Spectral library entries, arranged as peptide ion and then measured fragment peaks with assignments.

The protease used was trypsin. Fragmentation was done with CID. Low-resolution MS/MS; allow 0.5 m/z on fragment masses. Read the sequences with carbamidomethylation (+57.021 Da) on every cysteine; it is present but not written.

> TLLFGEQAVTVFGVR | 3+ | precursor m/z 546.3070
274.07 80 y(2)
331.14 309 y(3)
332.13 61
339.75 101 y(6)²⁺
389.19 51 y(7)²⁺
430.45 47 b(8)²⁺
431.25 47
478.05 633 y(4)
479.09 246 y(4) isotope
480.07 279
480.68 163
521.77 76 b(10)-H2O²⁺
527.78 63
528.92 59
530.55 126
531.16 166 b(10)²⁺
537.86 61
540.30 46 precursor-H2O³⁺
571.26 999 b(11)-H2O²⁺
572.23 229
577.09 115 y(5)
578.00 37 y(5) isotope
580.15 266 b(11)²⁺
580.94 148
581.80 45
653.57 311
654.32 320 b(12)²⁺
655.34 81
678.10 276 y(6)
679.09 136 y(6) isotope
680.03 61
682.24 135 b(13)²⁺
682.98 41
703.08 140
704.34 45
711.82 214 y(13)²⁺
722.79 47 b(14)-H2O²⁺
731.83 62 b(14)²⁺
860.18 67 b(8)
959.18 60 b(9)
How sure: confident, 99%

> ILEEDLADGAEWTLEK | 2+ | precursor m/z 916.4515
377.02 739
394.98 476
490.05 589 y(4)
514.12 232
542.03 811
543.00 261
671.11 298
676.08 617 y(5)
713.14 269 b(6)
784.18 355 b(7)
785.07 297
803.33 455 y(14)²⁺
805.18 613 y(6)
806.10 254 y(6) isotope
867.96 233
875.80 430
876.92 994
883.38 286
884.63 299
890.56 569
898.33 316
899.21 999 b(8)
900.15 425 b(8) isotope
903.77 239
904.78 325
906.80 274
907.68 358
933.12 929 y(8)
934.15 422 y(8) isotope
1027.28 221 b(10)
1028.10 285
1048.10 940 y(9)
1049.12 687 y(9) isotope
1050.20 268
1119.12 630 y(10)
1120.10 716
1158.16 215
1233.19 286
1342.23 225 b(12)
1347.16 235 y(12)
How sure: confident, 99%